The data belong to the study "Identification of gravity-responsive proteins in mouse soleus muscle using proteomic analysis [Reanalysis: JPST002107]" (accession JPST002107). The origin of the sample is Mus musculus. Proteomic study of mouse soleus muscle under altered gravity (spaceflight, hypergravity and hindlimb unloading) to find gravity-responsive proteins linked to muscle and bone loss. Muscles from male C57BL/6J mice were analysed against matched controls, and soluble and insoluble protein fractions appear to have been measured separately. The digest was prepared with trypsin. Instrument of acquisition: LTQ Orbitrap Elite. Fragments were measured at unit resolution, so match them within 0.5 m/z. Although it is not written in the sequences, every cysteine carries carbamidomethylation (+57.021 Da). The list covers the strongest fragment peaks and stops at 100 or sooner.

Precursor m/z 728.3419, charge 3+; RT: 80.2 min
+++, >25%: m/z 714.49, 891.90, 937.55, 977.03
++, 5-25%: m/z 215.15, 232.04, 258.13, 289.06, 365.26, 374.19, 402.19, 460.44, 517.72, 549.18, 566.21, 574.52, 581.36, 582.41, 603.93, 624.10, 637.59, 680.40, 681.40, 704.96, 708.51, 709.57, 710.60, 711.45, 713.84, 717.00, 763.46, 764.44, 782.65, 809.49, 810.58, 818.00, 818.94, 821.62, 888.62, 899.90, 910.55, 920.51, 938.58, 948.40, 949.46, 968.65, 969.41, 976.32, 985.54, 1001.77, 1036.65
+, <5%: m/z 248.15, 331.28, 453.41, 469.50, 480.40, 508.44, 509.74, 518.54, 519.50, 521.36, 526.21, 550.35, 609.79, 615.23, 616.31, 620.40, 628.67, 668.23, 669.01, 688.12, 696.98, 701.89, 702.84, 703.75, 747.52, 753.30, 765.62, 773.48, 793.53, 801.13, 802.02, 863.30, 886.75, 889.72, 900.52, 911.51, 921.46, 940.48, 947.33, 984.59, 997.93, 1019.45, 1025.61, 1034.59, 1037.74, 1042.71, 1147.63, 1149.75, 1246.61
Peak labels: 365.26 y3, 480.40 y4, 581.36 y5, 680.40 y6, 809.49 y7, 937.55 y8, 1036.65 y9, 1149.75 y10, 968.65 y16++, 248.15 b2, 526.21 b4, 863.30 b7, 1034.59 b8, 517.72 b8++, 1147.63 b9, 574.52 b9++, 1246.61 b10, 920.51 y8-NH3, 681.40 y6 isotope, 810.58 y7 isotope, 921.46 y8-NH3 isotope, 938.58 y8 isotope, 1037.74 y9 isotope
Candidate: CSYDEHAK[+43.0058]LVQEVTDFAK (highly likely, 90%)
PTMs: carbamylation on K8
Mass error: +1.7 ppm
Intensity explained: 24%
Bond coverage: 11 of 17
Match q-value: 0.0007
From protein: Albumin (Alb, P07724)
Position in protein: 58-75
Protein's organism: Mus musculus
Observed mass: 2182.004 Da
Residues the ladder does not order: C1-S2, Y3-D4, E5-A7, F16-K18